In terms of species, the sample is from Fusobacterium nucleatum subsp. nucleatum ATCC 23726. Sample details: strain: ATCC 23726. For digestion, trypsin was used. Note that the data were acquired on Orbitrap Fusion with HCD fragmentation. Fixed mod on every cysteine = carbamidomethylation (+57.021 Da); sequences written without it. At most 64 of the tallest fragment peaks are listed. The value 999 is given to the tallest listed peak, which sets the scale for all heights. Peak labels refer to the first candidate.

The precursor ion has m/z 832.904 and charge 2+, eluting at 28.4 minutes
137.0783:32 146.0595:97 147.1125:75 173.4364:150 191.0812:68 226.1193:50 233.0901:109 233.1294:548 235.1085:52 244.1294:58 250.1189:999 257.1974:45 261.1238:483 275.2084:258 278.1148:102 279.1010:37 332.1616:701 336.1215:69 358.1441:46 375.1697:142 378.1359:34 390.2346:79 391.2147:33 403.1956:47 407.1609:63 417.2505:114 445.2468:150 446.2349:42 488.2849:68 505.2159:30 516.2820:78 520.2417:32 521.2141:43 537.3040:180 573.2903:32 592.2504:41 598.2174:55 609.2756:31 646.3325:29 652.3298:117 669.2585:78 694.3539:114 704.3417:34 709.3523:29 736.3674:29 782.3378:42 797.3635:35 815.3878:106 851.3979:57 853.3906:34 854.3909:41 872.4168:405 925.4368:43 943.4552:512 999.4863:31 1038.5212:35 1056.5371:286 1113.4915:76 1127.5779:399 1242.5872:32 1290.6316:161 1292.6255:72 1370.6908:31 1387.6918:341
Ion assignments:
- y1, 147.11
- int. YP-CO, 233.13
- int. YA, 235.11
- int. DK, 244.13
- a2, 250.12
- y2-H2O, 257.20
- int. YP, 261.12
- y2, 275.21
- b2, 278.11
- int. PYA, 332.16
- int. GYD, 336.12
- b3-NH3, 358.14
- b3, 375.17
- y3, 390.23
- int. PYAL, 445.25
- int. PYALA, 516.28
- y4, 537.30
- b5-NH3, 592.25
- b5, 609.28
- y5, 652.33
- y12++, 694.35
- b6-H2O, 704.34
- y6, 815.39
- y7, 872.42
- y8-H2O, 925.44
- y8, 943.46
- y9-H2O, 1038.52
- y9, 1056.54
- y10, 1127.58
- y11, 1290.63
- y12, 1387.69
Top candidate: NYPYALAGYDFDKK
P(correct): 99%
Mods: none | Formula: C79H109N17O23 | Explained intensity: 79% | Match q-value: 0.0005 | Organism: Fusobacterium nucleatum | Order not fixed by the main ion series: N1-Y2